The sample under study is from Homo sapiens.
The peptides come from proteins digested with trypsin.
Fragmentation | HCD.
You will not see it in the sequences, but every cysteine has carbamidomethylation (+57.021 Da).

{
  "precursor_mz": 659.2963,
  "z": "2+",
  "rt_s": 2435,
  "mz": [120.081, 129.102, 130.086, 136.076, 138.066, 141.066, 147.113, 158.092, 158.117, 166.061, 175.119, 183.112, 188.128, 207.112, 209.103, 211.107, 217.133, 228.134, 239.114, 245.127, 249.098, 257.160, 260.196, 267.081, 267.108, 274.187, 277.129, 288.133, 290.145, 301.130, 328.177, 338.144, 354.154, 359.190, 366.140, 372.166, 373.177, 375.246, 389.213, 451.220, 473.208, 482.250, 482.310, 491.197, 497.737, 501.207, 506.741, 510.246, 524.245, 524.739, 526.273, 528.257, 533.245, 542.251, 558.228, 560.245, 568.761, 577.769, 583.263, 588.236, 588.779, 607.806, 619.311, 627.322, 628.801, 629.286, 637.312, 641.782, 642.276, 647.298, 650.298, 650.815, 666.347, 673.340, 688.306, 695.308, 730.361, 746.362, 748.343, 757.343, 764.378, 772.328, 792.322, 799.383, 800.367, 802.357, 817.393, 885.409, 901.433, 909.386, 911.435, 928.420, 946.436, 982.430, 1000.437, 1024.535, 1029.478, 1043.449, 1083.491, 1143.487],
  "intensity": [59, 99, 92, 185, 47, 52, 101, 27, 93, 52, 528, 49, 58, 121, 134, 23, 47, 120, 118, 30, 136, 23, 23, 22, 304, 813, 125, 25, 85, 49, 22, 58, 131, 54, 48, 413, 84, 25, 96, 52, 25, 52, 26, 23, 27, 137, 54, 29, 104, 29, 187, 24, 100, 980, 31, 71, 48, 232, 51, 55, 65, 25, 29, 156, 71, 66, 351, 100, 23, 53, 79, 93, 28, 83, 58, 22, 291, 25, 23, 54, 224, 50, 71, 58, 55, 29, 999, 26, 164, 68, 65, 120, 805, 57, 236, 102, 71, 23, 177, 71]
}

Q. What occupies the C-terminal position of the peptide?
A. Arginine, R.

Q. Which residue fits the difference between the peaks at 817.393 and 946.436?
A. The gap is 129.043, which matches glutamine (Q) with deamidation, residue mass 129.043.

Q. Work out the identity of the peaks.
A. y1+ +R 175.119 | y2+ +D 290.145 | y3+ +V 389.213 | y4+ +H 526.273 | y5+ +F 673.340 | y6+ +G 730.361 | y7+ +S 817.393 | y8+ +Q(+0.98) 946.436 | y9+ +H 1083.491 | y9++ 542.251 | y10++ +A 577.769 | b3+ +YAH 372.166 | b4+ +Q(+0.98) 501.207 | b5+ +S 588.236 | b7+ +GF 792.322 | b10+ +HVD 1143.487 | y1-NH3+ 158.092 | y7-H2O+ 799.383 | y7-NH3+ 800.367 | y8-H2O+ 928.420 | y9-H2O++ 533.245 | y10-H2O++ 568.761 | b3-H2O+ 354.154 | a2+ 207.112 | a5+ 560.245 | precursor-H2O++ 650.298 | internal-AH 209.103 | internal-HQ(+0.98)-CO 239.114 | internal-HQ(+0.98) 267.108 | internal-AHQ(+0.98) 338.144 | imm. F 120.081 | imm. Y 136.076

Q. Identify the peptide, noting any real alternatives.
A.
  YAHQ(+0.98)SGFHVDR (0.99)

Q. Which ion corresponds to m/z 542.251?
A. m/z 542.251 corresponds to y9++, i.e. the last 9 residues (HQSGFHVDR), charge 2+.